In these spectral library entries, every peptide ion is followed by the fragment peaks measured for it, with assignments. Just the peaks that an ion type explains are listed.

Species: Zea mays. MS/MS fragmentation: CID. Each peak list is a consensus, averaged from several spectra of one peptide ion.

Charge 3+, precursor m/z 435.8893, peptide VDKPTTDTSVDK
{244.122, 11} y2-18
{262.135, 32} y2
{415.176, 21} internal PTTD
{448.234, 36} y4
{482.227, 51} y9(2+)
{546.273, 24} y10(2+)
{549.280, 46} y5
{603.245, 11} internal PTTDTS
{603.787, 35} y11(2+)
{604.281, 24} y11(2+) 13C
{664.304, 56} y6
{757.353, 16} b7
{765.353, 57} y7
{866.401, 35} y8
{927.431, 13} b9-18
{963.451, 100} y9
Conf.: very strong, 99%

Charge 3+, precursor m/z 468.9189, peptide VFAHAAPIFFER
{304.157, 6} y2
{356.164, 5} internal FAH
{427.205, 6} internal FAHA
{427.238, 5} a4
{434.196, 6} y3-17
{451.223, 35} y3
{455.233, 9} b4
{498.274, 5} a5
{526.268, 16} b5
{544.279, 6} y9(2+)
{569.312, 6} a6
{581.260, 6} y4-17
{597.305, 62} b6
{598.289, 100} y4
{653.330, 4} y11(2+)
{694.356, 8} b7
{711.372, 14} y5
{779.443, 5} a8
{807.439, 13} b8
{808.426, 27} y6
{879.458, 9} y7
{950.498, 9} y8
Conf.: very strong, 99%

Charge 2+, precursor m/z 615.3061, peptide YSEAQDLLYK
{251.097, 18} b2
{362.131, 28} b3-18
{423.257, 15} y3
{536.339, 11} y4
{606.291, 12} precursor-18(2+)
{606.792, 13} precursor-17(2+)
{651.358, 36} y5
{652.353, 13} y5 13C
{694.258, 9} b6
{762.394, 18} y6-17
{779.417, 83} y6
{807.334, 10} b7
{850.454, 100} y7
{920.427, 11} b8
{961.481, 10} y8-18
{979.498, 95} y8
{1048.510, 11} y9-18
{1066.522, 72} y9
Conf.: very strong, 99%